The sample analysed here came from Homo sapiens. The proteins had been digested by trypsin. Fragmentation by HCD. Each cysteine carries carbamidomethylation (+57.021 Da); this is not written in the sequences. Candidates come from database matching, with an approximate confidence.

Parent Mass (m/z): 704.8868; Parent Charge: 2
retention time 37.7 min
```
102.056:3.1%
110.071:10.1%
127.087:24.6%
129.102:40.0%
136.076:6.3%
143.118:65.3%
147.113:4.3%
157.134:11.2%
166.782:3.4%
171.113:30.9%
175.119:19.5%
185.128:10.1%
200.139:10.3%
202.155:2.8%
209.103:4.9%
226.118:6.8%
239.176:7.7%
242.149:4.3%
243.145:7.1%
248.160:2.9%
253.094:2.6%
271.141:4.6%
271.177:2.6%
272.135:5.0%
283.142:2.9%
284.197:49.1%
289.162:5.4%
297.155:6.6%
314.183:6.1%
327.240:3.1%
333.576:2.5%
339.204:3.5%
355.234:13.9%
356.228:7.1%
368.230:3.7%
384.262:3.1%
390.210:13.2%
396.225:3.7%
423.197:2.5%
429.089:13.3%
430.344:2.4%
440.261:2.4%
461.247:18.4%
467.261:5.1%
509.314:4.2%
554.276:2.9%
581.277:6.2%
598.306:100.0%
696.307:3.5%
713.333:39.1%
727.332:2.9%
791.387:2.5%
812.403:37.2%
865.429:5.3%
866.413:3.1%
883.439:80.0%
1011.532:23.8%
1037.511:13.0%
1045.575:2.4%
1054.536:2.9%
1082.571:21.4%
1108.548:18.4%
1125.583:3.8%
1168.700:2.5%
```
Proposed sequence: GIIAK[Carbamyl]AVDHATNR [98%]
Calculated mass: 1407.7583 Da
Precursor error: +0.6 ppm
Intensity explained: 72%
Protein: Very long-chain specific acyl-CoA dehydrogenase, mitochondrial (ACADVL, P49748)
Observed mass: 1407.759 Da
Peak labels: 175.119: y(1), 289.162: y(2), 390.210: y(3), 461.247: y(4), 598.306: y(5), 713.333: y(6), 812.403: y(7), 883.439: y(8), 1054.536: y(9), 1125.583: y(10), 171.113: b(2), 284.197: b(3), 355.234: b(4), 272.135: y(2)-NH3, 581.277: y(5)-NH3, 696.307: y(6)-NH3, 865.429: y(8)-H2O, 866.413: y(8)-NH3, 1037.511: y(9)-NH3, 1108.548: y(10)-NH3, 509.314: b(5)-NH3, 143.118: a(2), 327.240: a(4), 157.134: internal IA-CO, 185.128: internal IA, 209.103: internal HA, 243.145: internal AK[Carbamyl], 253.094: internal DH, 314.183: internal AK[Carbamyl]A, 356.228: internal IAK[Carbamyl], 423.197: internal AVDH, 110.071: imm(H)